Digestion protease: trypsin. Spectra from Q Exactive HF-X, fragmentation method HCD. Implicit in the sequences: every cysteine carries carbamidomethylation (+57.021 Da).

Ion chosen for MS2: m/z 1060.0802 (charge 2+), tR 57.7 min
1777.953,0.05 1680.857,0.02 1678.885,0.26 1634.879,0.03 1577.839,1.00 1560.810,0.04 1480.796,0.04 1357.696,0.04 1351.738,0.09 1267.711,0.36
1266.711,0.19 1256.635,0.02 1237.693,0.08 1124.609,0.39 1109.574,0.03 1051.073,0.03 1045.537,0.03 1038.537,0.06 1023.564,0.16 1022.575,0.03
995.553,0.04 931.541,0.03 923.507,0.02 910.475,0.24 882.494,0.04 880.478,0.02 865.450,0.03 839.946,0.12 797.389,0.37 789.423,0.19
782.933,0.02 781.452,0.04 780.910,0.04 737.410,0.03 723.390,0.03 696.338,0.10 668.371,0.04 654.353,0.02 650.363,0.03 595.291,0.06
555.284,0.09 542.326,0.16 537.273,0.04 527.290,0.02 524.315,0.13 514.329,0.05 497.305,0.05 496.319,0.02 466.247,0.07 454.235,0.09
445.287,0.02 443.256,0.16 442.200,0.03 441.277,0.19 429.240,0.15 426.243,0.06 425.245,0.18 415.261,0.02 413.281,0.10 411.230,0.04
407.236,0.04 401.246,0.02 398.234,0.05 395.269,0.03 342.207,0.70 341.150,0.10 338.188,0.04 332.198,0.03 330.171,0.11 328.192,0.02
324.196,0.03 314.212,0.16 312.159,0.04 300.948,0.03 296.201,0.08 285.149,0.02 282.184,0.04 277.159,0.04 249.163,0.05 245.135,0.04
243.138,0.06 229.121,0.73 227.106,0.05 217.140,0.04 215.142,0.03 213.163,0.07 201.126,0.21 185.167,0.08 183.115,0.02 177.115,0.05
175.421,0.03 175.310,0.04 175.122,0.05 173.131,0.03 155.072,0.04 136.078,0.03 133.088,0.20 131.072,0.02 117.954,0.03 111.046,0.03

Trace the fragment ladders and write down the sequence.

Precursor m/z 1060.0802, charge 2+, neutral mass 2118.146 Da.

y series | from C-terminus | start H2O + H+ (19.018):
y1 175.122: +156.104 = R
y2 338.188: +163.066 = Y
y3 466.247: +128.059 = Q
y4 595.291: +129.044 = E
y5 696.338: +101.047 = T
y6 797.389: +101.051 = T
y7 910.475: +113.086 = L/I
y8 1023.564: +113.089 = L/I
y9 1124.609: +101.045 = T
y10 1237.693: +113.084 = L/I
y11 1351.738: +114.045 = N
y12 1480.796: +129.058 = E
y13 1577.839: +97.043 = P
y14 1678.885: +101.046 = T
y15 1777.953: +99.068 = V
What is left from the last y ion to MH+: 341.20 = unidentified residues

Beginning at a proton (1.007), read the b ions from the N-terminus:
b2 229.121: +228.114 = maybe D + L/I, or E + V; order not shown
b3 342.207: +113.086 = L/I
b4 441.277: +99.070 = V
b5 542.326: +101.049 = T
b ion 995.553: +453.227 = unidentified residues

Together the steps give (228.114 Da)LVTPENLTLLTTEQYR, with each open stretch written as its mass. Leu and Ile weigh the same, so both are written L.

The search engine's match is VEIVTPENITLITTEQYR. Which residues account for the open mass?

VE weighs 228.111, for the gap of 228.114.
The peptide's calculated mass is 2118.121 Da.

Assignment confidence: very high
Peak identities: imm(Y) = 136.078, y1+ = 175.122, int IV-CO = 185.167, a2+ = 201.126, int IV = 213.163, int IT = 215.142, int PE = 227.106, b2+ = 229.121, int EI = 243.138, a3+ = 314.212, b3-H2O+ = 324.196, y2+ = 338.188, int PEN = 341.150, b3+ = 342.207, a4+ = 413.281, b4+ = 441.277, int TPEN = 442.200, int EIVT = 443.256, int PENI = 454.235, y3+ = 466.247, a5+ = 514.329, b5-H2O+ = 524.315, b5+ = 542.326, int PENIT = 555.284, y4+ = 595.291, int PENITL = 668.371, y5+ = 696.338, y13-NH3++ = 780.910, y13++ = 789.423, y6+ = 797.389, y14++ = 839.946, y15-H2O++ = 880.478, y7+ = 910.475, b9+ = 995.553, y8+ = 1023.564, parent-H2O++ = 1051.073, y9+ = 1124.609, y10+ = 1237.693, y11+ = 1351.738, y12+ = 1480.796, y13-NH3+ = 1560.810, y13+ = 1577.839, y14+ = 1678.885, y15+ = 1777.953